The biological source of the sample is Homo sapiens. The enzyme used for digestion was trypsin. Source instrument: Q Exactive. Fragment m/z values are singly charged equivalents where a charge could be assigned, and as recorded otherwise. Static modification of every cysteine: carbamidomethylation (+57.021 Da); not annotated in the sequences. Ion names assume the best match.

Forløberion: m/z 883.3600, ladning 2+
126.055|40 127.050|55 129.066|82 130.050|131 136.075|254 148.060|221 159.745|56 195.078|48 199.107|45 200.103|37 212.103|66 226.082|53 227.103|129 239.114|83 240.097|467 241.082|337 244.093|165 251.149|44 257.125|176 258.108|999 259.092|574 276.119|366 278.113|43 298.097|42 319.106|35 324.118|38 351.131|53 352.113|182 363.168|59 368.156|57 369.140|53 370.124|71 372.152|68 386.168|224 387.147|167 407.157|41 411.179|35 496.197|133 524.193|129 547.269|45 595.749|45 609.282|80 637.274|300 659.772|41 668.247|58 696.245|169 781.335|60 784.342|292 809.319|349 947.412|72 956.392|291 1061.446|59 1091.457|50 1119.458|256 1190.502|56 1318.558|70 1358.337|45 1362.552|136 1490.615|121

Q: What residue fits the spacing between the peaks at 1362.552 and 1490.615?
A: A residue mass of 128.059, that of glutamine (Q), matches the observed gap of 128.063.

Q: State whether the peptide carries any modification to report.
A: Nope.

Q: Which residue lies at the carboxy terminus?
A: Glutamate, written E.

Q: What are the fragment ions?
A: y1 at 148.060; y2 at 276.119; b6 at 696.245; b7 at 809.319; b8 at 956.392; b9 at 1119.458; b11 at 1362.552; b12 at 1490.615; y1-H2O at 130.050; y2-H2O at 258.108; y2-NH3 at 259.092; y3-H2O at 386.168; y3-NH3 at 387.147; y9-NH3 at 1190.502; y9-NH3++ at 595.749; a6 at 668.247; a7 at 781.335; a9 at 1091.457; int. PE-CO at 199.107; int. NE-H2O at 226.082; int. PE at 227.103; int. NE at 244.093; int. HL at 251.149; int. QQ at 257.125; int. YN at 278.113; int. CH at 298.097; int. NEQ at 372.152; int. YNE at 407.157; int. CHL at 411.179; int. PECH at 524.193; int. PECHL at 637.274; int. PECHLF at 784.342; immonium Y at 136.075

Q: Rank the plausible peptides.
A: GDPECHLFYNEQQE, almost certain